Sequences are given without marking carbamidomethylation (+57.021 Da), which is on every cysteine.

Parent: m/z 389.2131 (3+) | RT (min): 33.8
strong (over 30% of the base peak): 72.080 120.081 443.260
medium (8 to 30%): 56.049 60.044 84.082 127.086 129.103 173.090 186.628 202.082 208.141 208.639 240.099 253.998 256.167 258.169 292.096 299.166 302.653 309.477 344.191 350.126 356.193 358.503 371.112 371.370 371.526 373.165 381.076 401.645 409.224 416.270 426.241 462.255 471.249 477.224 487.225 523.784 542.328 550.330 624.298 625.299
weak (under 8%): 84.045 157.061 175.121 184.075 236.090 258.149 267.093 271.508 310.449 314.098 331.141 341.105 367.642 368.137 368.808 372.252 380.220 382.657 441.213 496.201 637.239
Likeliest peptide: ATK[+43.0058]VVFSNEK
Reliability: favoured
Close rivals: [+43.0058]-ATKVVFSNEK (outside chance)
The fragments leave the site open.
Protein's organism: Haloferax mediterranei
Precursor neutral mass: 1164.617 Da
Peak labels (top candidate): 60.044 -> immonium S; 72.080 -> immonium V; 84.045 -> immonium E-18; 84.082 -> immonium K-17; 120.081 -> immonium F; 129.103 -> y1-18; 173.090 -> b2; 344.191 -> b3; 373.165 -> y3-17; 443.260 -> b4; 477.224 -> y4; 542.328 -> b5; 624.298 -> y5

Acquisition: The sample derives from Haloferax mediterranei ATCC 33500. Recorded for this sample: strain: R-4 (ATCC 33500); material: membrane fraction (detergent micelles); genotype: wild type; treatment: anaerobic with 50 mM nitrate (denitrifying); time: 6 days anaerobic incubation; medium: 20% salt water with 0.5% yeast extract; extract: Triton X-100 solubilised membrane proteins; method: reversed-phase peptide LC, positive ESI QTOF, Auto MS/MS. Digestion: trypsin. The fragmentation method was CID.